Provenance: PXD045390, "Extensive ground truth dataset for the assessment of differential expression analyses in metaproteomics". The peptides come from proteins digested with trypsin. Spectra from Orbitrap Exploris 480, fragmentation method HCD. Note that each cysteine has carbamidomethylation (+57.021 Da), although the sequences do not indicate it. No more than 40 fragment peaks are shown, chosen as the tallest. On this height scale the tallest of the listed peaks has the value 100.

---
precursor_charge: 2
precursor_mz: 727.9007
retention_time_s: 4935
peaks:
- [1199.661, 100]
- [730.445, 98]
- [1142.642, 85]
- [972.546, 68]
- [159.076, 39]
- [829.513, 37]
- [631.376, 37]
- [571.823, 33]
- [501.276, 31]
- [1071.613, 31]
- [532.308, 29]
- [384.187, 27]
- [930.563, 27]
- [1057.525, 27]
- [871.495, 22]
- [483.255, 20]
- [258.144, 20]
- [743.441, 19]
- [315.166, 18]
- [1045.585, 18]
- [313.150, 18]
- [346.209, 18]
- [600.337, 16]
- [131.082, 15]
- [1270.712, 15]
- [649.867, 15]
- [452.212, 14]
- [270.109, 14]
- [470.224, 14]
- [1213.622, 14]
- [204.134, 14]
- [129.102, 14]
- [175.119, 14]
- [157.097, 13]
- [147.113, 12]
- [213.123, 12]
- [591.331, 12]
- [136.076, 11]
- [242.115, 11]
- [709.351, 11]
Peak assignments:
- y1 +R, 175.119
- y7, 743.441
- y8 +Q, 871.495
- y9 +T, 972.546
- y10 +V, 1071.613
- y11 +A, 1142.642
- y11²⁺, 571.823
- y13 +GA, 1270.712
- b3 +PSG, 242.115
- b4 +A, 313.150
- b5 +A, 384.187
- b6 +V, 483.255
- a2, 157.097
Proposed sequence: PSGAAVTQALVEGVR (confident)
Chemical formula: C62H107N19O21
Calculated monoisotopic mass: 1453.7889 Da
Precursor mass error: -1.4 ppm
Share of listed intensity explained: 35%
Bond coverage: 8 of 14
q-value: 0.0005